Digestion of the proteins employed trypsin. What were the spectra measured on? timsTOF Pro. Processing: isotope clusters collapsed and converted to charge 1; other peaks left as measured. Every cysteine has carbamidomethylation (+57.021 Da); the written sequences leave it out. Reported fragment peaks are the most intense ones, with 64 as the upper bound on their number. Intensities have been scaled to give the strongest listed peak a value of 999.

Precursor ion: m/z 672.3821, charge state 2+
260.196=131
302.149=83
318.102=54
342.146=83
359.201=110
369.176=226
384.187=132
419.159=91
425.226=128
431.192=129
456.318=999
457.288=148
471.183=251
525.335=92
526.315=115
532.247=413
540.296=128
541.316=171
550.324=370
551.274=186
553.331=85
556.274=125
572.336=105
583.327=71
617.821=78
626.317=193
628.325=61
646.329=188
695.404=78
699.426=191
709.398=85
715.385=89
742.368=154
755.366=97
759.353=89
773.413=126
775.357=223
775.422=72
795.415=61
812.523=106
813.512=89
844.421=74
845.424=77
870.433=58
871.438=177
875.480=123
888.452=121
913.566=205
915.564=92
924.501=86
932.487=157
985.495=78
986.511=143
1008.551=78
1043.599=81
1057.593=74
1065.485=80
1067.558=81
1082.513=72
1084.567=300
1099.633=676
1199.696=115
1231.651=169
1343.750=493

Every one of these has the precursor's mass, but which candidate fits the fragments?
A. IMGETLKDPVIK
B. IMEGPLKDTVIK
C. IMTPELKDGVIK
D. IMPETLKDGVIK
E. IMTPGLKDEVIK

Option: A; peptide: IMGETLKDPVIK. Ion matches (b and y): 15 for A, 8 for B, 5 for C, 5 for D and 5 for E.

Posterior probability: 0.99
Explained peaks: 260.196 is y2, 456.318 is y4, 699.426 is y6, 812.523 is y7, 913.566 is y8, 457.288 is y8^2+, 1099.633 is y10, 550.324 is y10^2+, 302.149 is b3, 431.192 is b4, 532.247 is b5, 773.413 is b7, 888.452 is b8, 985.495 is b9, 1084.567 is b10, 553.331 is y5-18, 541.316 is y10-18^2+, 870.433 is b8-18, 871.438 is b8-17, 1067.558 is b10-17, 1343.750 is precursor, 419.159 is internal MGET